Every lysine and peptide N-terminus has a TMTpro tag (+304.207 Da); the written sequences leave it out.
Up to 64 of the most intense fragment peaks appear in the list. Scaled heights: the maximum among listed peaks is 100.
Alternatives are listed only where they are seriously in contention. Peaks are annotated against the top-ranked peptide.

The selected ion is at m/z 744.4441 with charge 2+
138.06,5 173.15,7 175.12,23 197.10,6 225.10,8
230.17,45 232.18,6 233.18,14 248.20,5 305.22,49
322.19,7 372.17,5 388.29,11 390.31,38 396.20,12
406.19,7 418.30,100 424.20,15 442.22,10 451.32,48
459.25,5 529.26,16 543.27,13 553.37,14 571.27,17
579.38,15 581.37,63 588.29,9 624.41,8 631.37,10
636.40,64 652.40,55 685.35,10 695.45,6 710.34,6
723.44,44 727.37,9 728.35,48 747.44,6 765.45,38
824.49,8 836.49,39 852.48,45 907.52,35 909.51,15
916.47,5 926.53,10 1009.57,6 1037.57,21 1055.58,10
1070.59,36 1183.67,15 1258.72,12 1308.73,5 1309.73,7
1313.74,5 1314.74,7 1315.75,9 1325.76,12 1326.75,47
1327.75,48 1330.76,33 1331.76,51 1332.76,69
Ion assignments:
y1 +K: 451.32
y2 +Q: 579.38
y3 +G: 636.40
y4 +E: 765.45
y5 +A: 836.49
y6 +A: 907.52
y7 +Y: 1070.59
b1 +L: 418.30
b2 +Y: 581.37
b3 +A: 652.40
b4 +A: 723.44
b5 +E: 852.48
b6 +G: 909.51
b7 +Q: 1037.57
y4-H2O: 747.44
a1: 390.31
a2: 553.37
a3: 624.41
a4: 695.45
a5: 824.49
a7: 1009.57
cleaved tag: 305.22
Candidate: LYAAEGQK (99%)
Mods: only the fixed ones
Formula: C55[13C]14H112N12[15N]4O19
Calculated monoisotopic mass: 1486.8641 Da
Intensity explained: 53%
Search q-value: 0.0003
Source protein: Cullin-4B (Cul4b, A2A432)
Location: 453-460
Organism: Mus musculus
Residues whose order the peaks leave open: none

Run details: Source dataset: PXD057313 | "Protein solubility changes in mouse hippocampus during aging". The sample material stems from Mus musculus. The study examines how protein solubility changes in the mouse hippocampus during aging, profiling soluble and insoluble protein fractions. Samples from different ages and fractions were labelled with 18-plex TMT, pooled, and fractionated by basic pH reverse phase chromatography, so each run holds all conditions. The digesting enzyme was trypsin. The fragmentation method was HCD, and the measurements were made on Orbitrap Exploris 480.